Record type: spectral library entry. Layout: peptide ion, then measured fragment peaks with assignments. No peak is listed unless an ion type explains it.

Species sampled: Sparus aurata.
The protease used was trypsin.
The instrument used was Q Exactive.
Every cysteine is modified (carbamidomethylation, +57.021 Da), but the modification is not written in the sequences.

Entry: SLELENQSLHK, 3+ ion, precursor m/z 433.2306
[
101.071	44 (imm(Q))
102.055	155 (imm(E))
110.072	101 (imm(H))
129.102	115 (y1-H2O)
130.086	61 (y1-NH3)
147.113	107 (y1)
173.128	1000 (a2)
183.113	25 (b2-H2O)
201.123	175 (b2)
215.139	259 (LE-CO internal)
225.123	62 (LE-H2O internal)
226.082	31 (EN-H2O internal)
243.109	21 (NQ internal)
243.134	92 (LE internal)
244.093	20 (EN internal)
251.150	24 (LH internal)
266.161	56 (y2-H2O)
284.171	114 (y2)
330.165	23 (b3)
338.182	20 (SLH internal)
363.697	19 (y6 2+)
397.256	26 (y3)
419.213	36 (y7-H2O 2+)
428.219	15 (y7 2+)
484.287	75 (y4)
484.761	32 (y8 2+)
540.278	40 (y9-H2O 2+)
595.318	40 (y5-NH3)
612.346	29 (y5)
709.360	17 (y6-NH3)
726.388	88 (y6)
837.421	26 (y7-H2O)
838.409	23 (y7-NH3)
855.431	77 (y7)
]
Posterior probability: 0.99

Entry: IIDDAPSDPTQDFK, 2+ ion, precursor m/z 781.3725
[
129.102	51 (y1-H2O)
187.071	50 (DA internal)
199.180	1000 (a2)
227.174	305 (b2)
229.118	56 (ID internal)
231.061	114 (DD internal)
294.181	84 (y2)
300.118	104 (PSD internal)
302.098	342 (DDA internal)
327.165	70 (PTQ internal)
342.202	118 (b3)
344.144	214 (IDD internal)
409.206	52 (y3)
415.182	396 (IDDA internal)
442.193	193 (DPTQ internal)
457.228	121 (b4)
500.272	71 (a5)
517.744	98 (y9 2+)
520.237	61 (y4-NH3)
528.266	76 (b5)
537.266	88 (y4)
626.278	65 (PSDPTQ internal)
735.365	954 (y6)
850.393	117 (y7)
937.423	185 (y8)
1016.474	66 (y9-H2O)
1034.476	971 (y9)
1105.518	108 (y10)
1220.537	95 (y11)
1335.561	207 (y12)
]
Posterior probability: 0.99

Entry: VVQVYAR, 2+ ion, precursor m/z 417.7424
[
72.081	1000 (imm(V))
84.045	210 (imm(Q-NH3))
101.071	209 (imm(Q))
112.087	37 (imm(R-NH3))
136.075	161 (imm(Y))
158.092	36 (y1-NH3)
171.148	342 (a2)
175.118	195 (y1)
199.143	87 (b2)
246.155	39 (y2)
409.217	85 (y3)
508.285	113 (y4)
619.314	45 (y5-NH3)
636.343	215 (y5)
]
Posterior probability: 0.90

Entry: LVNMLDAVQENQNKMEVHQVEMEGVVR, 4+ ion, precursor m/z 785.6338
[
218.094	518 (NM-CO internal)
228.133	441 (VQ internal)
229.117	343 (LD internal)
246.089	571 (NM internal)
300.153	401 (LDA internal)
327.201	1000 (b3)
359.172	325 (NML internal)
430.273	320 (y4)
559.315	228 (y5)
592.294	481 (y10 2+)
641.829	203 (y11 2+)
690.355	293 (y6)
795.051	215 (y20 3+)
818.729	231 (y21 3+)
819.395	806 (y7)
857.070	247 (y22 3+)
857.405	506 (y22 3+ isotope)
894.764	377 (y23 3+)
918.466	688 (y8)
1013.989	393 (y17 2+)
1046.524	618 (y9)
1078.507	493 (y18 2+)
1134.027	567 (y19-NH3 2+)
1142.538	565 (y19 2+)
1183.580	347 (y10)
1192.073	224 (y20 2+)
1285.103	311 (y22 2+)
1341.643	236 (y23 2+)
1542.728	211 (y13)
]
Posterior probability: 0.90